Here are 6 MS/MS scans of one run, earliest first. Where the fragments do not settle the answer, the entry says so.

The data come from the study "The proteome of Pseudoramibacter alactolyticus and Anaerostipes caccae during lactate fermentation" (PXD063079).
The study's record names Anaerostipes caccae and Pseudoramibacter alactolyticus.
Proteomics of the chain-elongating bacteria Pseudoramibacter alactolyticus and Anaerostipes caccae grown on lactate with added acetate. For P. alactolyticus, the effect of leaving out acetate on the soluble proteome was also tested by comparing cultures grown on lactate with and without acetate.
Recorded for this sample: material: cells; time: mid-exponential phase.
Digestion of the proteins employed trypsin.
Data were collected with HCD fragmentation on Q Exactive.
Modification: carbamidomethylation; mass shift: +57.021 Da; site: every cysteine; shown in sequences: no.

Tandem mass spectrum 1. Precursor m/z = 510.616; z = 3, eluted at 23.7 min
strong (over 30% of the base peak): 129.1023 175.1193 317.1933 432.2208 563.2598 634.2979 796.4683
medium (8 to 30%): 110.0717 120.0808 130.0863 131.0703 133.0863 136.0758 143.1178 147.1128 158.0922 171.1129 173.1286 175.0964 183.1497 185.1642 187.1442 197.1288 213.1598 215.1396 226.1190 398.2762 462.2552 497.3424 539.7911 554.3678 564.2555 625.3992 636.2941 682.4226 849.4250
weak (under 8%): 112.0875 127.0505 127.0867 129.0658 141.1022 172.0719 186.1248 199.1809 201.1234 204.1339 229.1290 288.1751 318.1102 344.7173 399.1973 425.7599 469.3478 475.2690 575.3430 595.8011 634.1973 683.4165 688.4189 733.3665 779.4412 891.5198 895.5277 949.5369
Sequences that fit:
1) KVAVVGAGNVAMDAAR selected as M+1	secure, 99%
Ions assigned: 634.2979 y6, 563.2598 y5, 796.4683 b9, 317.1933 y3, 432.2208 y4, 175.1193 y1, 682.4226 b8, 143.1178 internal VA-CO, 171.1129 internal VA, 554.3678 b6, 497.3424 b5, 625.3992 b7, 398.2762 b4, 158.0922 y1-NH3, 229.1290 y2-NH3, 129.0658 internal GA, 779.4412 b9-NH3, 733.3665 y7, 172.0719 internal GN, 112.0875 immonium R-NH3, 949.5369 b11-NH3, 895.5277 b10, 469.3478 a5, 318.1102 internal AMD, 141.1022 b3-H2O²⁺

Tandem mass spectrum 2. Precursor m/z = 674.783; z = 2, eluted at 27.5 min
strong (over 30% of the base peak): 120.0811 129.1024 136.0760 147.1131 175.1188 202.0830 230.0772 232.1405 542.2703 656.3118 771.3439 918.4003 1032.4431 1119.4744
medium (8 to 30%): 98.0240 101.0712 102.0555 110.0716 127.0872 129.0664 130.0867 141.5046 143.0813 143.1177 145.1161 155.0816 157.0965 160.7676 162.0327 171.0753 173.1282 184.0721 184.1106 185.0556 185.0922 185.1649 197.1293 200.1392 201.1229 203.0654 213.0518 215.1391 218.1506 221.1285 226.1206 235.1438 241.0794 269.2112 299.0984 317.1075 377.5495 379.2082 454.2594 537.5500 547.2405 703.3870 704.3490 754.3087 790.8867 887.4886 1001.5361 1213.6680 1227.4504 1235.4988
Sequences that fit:
1) NDSNFN[Deamidated]NYFGR	probable, 95%
2) NDSNFNN[Deamidated]YFGR	outside chance, 5%
The fragments leave the site open.
Ions assigned for the leading candidate: 771.3439 y6, 230.0772 b2, 136.0760 immonium Y, 656.3118 y5, 120.0811 immonium F, 1119.4744 y9, 918.4003 y7, 542.2703 y4, 1032.4431 y8, 175.1188 y1, 232.1405 y2, 202.0830 a2, 379.2082 y3, 213.0518 b2-NH3, 299.0984 b3-H2O, 317.1075 b3, 754.3087 y6-NH3, 185.0556 internal DS-H2O, 203.0654 internal DS

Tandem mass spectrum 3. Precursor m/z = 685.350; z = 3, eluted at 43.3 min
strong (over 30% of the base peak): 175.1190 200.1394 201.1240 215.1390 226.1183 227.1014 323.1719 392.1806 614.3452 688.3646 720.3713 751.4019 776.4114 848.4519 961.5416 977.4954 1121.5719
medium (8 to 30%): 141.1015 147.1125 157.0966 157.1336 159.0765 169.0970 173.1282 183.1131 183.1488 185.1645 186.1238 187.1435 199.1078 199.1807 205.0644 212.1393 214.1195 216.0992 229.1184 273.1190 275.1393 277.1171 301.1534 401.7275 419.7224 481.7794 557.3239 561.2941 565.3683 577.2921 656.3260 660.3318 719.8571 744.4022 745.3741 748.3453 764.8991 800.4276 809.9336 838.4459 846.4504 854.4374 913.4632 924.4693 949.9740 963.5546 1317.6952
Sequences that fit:
1) ASNVEIGM[Oxidation]ICPLHGPVWR selected as M+2	secure, 99%
Ions assigned: 961.5416 y8, 614.3452 y5, 751.4019 y6, 1121.5719 y9, 175.1190 y1, 776.4114 y13²⁺, 273.1190 b3, 557.3239 y4, 719.8571 b13²⁺, 744.4022 y13-CH4SO²⁺, 1317.6952 y11-CH4SO, 301.1534 internal SNV, 748.3453 b14²⁺, 561.2941 y9²⁺, 159.0765 b2

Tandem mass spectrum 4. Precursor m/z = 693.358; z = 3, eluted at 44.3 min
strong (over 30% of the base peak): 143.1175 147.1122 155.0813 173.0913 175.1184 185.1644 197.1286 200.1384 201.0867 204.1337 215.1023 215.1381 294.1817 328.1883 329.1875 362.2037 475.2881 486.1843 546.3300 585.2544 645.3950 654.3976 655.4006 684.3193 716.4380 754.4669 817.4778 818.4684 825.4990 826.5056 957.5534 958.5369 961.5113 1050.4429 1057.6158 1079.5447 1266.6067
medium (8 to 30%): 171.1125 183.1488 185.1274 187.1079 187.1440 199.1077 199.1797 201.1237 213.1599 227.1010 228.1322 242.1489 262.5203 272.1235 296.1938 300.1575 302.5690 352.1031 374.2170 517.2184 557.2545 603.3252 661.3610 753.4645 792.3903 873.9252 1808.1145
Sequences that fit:
1) TGINTM[Oxidation]TAEDPLTAVAIGTGK selected as M+1	probable, 90%
Ions assigned: 817.4778 y9, 1050.4429 b10, 645.3950 y7, 362.2037 y4, 546.3300 y6, 173.0913 y4-NH3²⁺, 475.2881 y5, 147.1122 y1, 716.4380 y8, 204.1337 y2, 187.1079 y2-NH3, 242.1489 internal AVA

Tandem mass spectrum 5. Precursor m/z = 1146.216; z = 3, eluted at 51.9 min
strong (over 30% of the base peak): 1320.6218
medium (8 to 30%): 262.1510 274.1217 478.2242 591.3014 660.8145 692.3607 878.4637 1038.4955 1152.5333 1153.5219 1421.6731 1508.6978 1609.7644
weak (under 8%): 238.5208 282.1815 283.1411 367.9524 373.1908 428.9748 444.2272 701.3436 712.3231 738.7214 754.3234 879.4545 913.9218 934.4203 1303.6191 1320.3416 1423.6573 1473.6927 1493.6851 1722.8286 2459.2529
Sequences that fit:
1) LCVAFGNSYVDQSTGLITSTPANCSVTITDSR selected as M+2	favoured, 80%
2) LCVAFGN[Deamidated]SYVDQSTGLITSTPANCSVTITDSR selected as M+1	outside chance, 5%
Either deamidation, or the instrument picked a heavier isotope.
Ions assigned for the leading candidate: 1320.6218 y12, 1609.7644 y15, 262.1510 y2, 660.8145 y12²⁺, 692.3607 y6, 1508.6978 y14, 478.2242 y4, 1421.6731 y13, 274.1217 b2, 591.3014 b5, 878.4637 y8, 1038.4955 y9, 1152.5333 y10, 1722.8286 y16, 444.2272 b4, 373.1908 b3, 283.1411 internal PAN

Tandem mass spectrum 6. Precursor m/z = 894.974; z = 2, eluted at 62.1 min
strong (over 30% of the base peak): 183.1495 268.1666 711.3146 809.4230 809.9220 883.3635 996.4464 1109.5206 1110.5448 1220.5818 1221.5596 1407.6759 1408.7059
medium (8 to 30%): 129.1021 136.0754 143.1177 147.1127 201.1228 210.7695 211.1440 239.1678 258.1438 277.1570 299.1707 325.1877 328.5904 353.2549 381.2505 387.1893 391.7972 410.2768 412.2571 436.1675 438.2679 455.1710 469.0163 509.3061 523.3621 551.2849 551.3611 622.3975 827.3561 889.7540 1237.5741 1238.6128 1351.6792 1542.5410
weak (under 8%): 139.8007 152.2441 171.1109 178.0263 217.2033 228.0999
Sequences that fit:
1) GLPIGLQLLGDCFQEK selected as M+1	secure, 99%
Ions assigned: 883.3635 y7, 183.1495 internal LP-CO, 268.1666 b3, 1407.6759 y12, 1220.5818 y10-NH3, 1109.5206 y9, 996.4464 y8, 809.9220 y14²⁺ 13C, 809.4230 y14²⁺, 711.3146 y5, 211.1440 internal LP, 129.1021 y1-H2O, 438.2679 b5, 353.2549 a4, 551.3611 b6, 1237.5741 y10, 622.3975 internal PIGLQL, 523.3621 a6, 387.1893 y3-NH3, 143.1177 a2, 551.2849 y4, 381.2505 b4, 509.3061 internal PIGLQ, 299.1707 internal GLQ, 410.2768 a5, 412.2571 internal IGLQ, 436.1675 internal CFQ, 258.1438 y2-H2O, 147.1127 y1, 171.1109 b2